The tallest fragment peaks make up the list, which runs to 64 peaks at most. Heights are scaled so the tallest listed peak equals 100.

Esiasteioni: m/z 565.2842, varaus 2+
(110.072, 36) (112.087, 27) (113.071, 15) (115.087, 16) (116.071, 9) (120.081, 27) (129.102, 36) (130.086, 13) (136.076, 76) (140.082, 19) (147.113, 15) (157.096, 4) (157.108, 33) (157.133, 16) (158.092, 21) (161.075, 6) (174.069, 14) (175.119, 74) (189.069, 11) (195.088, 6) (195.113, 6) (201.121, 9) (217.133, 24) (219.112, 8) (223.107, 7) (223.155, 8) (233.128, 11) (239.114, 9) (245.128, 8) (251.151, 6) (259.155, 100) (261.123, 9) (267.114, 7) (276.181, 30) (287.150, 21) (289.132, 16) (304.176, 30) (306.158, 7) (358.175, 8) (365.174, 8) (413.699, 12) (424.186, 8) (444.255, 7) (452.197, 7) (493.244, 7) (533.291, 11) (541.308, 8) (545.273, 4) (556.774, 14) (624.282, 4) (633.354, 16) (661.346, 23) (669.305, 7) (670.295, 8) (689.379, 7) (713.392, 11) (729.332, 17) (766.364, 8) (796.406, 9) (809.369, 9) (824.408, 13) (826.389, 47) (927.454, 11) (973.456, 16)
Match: RFPPYYMR
Probability correct: 0.99
Mods: none
Elemental formula: C54H76N14O11S
Calculated monoisotopic mass: 1128.5539 Da
Mass error: -0.0 ppm
Matched intensity: 57%
Backbone bonds with an ion: 6 of 7
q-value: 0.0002
From protein: Y-box-binding protein 1 (YBX1, P67809)
Precursor neutral mass: 1128.554 Da
Order not shown by the fragments: P4-Y5
Peak annotations:
mz,ion
112.087,Imm-R-NH3
120.081,Imm-F
136.076,Imm-Y
157.108,y1-H2O
158.092,y1-NH3
175.119,y1
195.113,int. PP
217.133,int. FP-CO
233.128,int. PY-CO
245.128,int. FP
261.123,int. PY
276.181,a2
287.150,b2-NH3
289.132,y2-NH3
304.176,b2
306.158,y2
358.175,int. PPY
365.174,y5++
413.699,y6++
424.186,int. PYY
452.197,y3-NH3
556.774,precursor-NH3++
633.354,a5
661.346,b5
729.332,y5
809.369,y6-NH3
824.408,b6
826.389,y6
973.456,y7

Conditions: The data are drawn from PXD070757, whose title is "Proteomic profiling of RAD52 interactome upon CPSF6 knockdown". Taxonomy: Homo sapiens. Sample conditions: strain: HEK293T; material: cells; genotype: control shRNA; treatment: RAD52-FLAG bait; extract: anti-FLAG immunoprecipitation. Digestion protease: trypsin. MS2 spectra: HCD, acquired on Q Exactive.